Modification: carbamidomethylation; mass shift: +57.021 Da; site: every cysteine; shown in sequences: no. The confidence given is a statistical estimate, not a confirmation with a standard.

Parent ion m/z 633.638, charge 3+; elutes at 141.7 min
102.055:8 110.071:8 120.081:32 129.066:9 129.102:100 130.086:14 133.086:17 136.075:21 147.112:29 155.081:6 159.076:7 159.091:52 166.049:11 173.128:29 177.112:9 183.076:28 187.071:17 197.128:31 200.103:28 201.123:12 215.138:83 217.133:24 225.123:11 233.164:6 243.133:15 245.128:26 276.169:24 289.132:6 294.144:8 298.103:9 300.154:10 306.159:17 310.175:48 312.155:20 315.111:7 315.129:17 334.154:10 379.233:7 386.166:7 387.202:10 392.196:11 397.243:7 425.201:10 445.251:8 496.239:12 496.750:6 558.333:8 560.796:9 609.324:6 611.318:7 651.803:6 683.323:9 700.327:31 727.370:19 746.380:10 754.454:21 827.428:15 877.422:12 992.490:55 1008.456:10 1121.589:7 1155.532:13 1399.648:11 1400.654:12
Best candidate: AQDALPFFMMHLGYEK at M+1
ID confidence: 0.90
Elemental formula: C88H128N20O23S2 | Intensity explained: 39% | Backbone bonds with an ion: 12 of 15 | Taxon: Homo sapiens | Observed mass: 1897.892 Da (M+1 peak)
Fragment annotation:
m/z 102.055: imm. E
m/z 110.071: imm. H
m/z 120.081: imm. F
m/z 129.102: y1-H2O
m/z 130.086: y1-NH3
m/z 136.075: imm. Y
m/z 147.112: y1
m/z 183.076: b2-NH3
m/z 200.103: b2
m/z 298.103: b3-NH3
m/z 300.154: int DAL
m/z 315.129: b3
m/z 386.166: b4
m/z 392.196: int PFF
m/z 496.239: y4
m/z 609.324: y5
m/z 651.803: y10++
m/z 700.327: y11++
m/z 746.380: y6
m/z 877.422: y7
m/z 1008.456: y8
m/z 1155.532: y9
m/z 1399.648: y11
m/z 1400.654: y11 13C

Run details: The specimen is from Homo sapiens. Sample details: method: strong cation exchange fractionation; extract: strong cation exchange peptide fraction; fraction: SCX fraction X. Proteins were proteolysed with trypsin. Peptides were fragmented with HCD.